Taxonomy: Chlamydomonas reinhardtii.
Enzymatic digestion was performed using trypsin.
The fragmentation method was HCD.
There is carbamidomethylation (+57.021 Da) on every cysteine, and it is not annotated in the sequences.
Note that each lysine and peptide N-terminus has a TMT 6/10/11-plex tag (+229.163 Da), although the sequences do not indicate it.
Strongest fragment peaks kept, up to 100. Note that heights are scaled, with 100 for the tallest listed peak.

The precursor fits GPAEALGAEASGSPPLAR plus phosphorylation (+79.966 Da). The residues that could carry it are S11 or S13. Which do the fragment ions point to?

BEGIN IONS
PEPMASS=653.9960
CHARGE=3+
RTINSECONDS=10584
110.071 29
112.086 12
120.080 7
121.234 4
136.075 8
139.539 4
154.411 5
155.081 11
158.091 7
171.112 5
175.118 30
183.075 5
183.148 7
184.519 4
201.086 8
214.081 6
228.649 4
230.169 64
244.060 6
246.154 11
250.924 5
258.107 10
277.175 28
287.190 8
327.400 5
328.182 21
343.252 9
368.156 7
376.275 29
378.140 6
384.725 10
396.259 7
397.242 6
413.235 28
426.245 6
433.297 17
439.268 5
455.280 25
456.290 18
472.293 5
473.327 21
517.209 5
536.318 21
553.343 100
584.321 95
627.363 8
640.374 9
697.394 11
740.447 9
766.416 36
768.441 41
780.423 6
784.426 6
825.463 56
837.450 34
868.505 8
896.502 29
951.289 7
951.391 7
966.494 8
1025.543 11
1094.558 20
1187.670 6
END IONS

Modification at S11 explains y6 at 640.374 and y7 at 697.394; modification at S13 does not. The location is S11: GPAEALGAEAS[Phospho]GSPPLAR.

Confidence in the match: highly likely, 95%
Matched peaks:
* 175.118 = y1
* 246.154 = y2
* 456.290 = y4
* 228.649 = y4(2+)
* 553.343 = y5
* 277.175 = y5(2+)
* 640.374 = y6
* 697.394 = y7
* 287.190 = b1
* 455.280 = b3
* 584.321 = b4
* 768.441 = b6
* 825.463 = b7
* 896.502 = b8
* 1025.543 = b9
* 158.091 = y1-NH3
* 439.268 = y4-NH3
* 536.318 = y5-NH3
* 766.416 = y8-H3PO4
* 837.450 = y9-H3PO4
* 966.494 = y10-H3PO4
* 1094.558 = y12-H3PO4
* 740.447 = a6
* 868.505 = a8
* 171.112 = int. LG
* 183.075 = int. AE-H2O
* 201.086 = int. AE
* 258.107 = int. GAE
* 112.086 = R-NH3 immonium
* 230.169 = intact tag